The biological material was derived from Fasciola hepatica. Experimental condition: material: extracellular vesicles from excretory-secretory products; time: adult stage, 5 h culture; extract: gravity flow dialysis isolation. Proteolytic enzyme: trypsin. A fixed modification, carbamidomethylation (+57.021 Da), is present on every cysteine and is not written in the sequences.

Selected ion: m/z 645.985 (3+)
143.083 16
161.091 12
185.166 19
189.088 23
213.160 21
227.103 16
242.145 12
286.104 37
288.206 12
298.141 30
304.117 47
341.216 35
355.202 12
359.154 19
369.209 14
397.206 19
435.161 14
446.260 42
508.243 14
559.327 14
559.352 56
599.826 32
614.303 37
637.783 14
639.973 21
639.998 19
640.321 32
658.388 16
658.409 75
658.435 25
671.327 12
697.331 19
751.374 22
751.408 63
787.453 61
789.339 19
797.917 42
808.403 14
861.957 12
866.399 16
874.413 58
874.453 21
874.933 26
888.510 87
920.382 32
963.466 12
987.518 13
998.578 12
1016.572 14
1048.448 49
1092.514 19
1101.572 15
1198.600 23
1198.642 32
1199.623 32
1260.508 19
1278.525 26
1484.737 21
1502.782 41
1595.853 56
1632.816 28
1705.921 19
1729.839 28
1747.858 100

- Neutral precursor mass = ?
  The m/z less the proton mass (1.00728), all multiplied by 3, is 1934.933 Da.

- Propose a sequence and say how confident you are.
  STDMPKEMQTEVIDIAK
Confidence: high

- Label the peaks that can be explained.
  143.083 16 unknown
161.091 12 a2
185.166 19 internal-VI-CO
189.088 23 b2
213.160 21 internal-VI
227.103 16 unknown
242.145 12 unknown
286.104 37 b3-H2O
288.206 12 unknown
298.141 30 unknown
304.117 47 b3
341.216 35 unknown
355.202 12 unknown
359.154 19 internal-QTE
369.209 14 unknown
397.206 19 unknown
435.161 14 b4
446.260 42 y4
508.243 14 unknown
559.327 14 unknown
559.352 56 y5
599.826 32 unknown
614.303 37 unknown
637.783 14 unknown
639.973 21 p-H2O³⁺
639.998 19 unknown
640.321 32 p-NH3³⁺
658.388 16 unknown
658.409 75 y6
658.435 25 unknown
671.327 12 unknown
697.331 19 unknown
751.374 22 unknown
751.408 63 y13²⁺
787.453 61 y7
789.339 19 b7
797.917 42 unknown
808.403 14 y14-NH3²⁺
861.957 12 unknown
866.399 16 unknown
874.413 58 unknown
874.453 21 unknown
874.933 26 unknown
888.510 87 y8
920.382 32 b8
963.466 12 unknown
987.518 13 unknown
998.578 12 unknown
1016.572 14 y9
1048.448 49 b9
1092.514 19 unknown
1101.572 15 unknown
1198.600 23 unknown
1198.642 32 unknown
1199.623 32 unknown
1260.508 19 b11-H2O
1278.525 26 b11
1484.737 21 unknown
1502.782 41 unknown
1595.853 56 unknown
1632.816 28 y14
1705.921 19 unknown
1729.839 28 y15-H2O
1747.858 100 y15

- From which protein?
  Dynein light chain (D915_000254, A0A2H1CWW1), residues 10 to 26.

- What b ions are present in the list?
  b2, b3, b4, b7, b8, b9 and b11.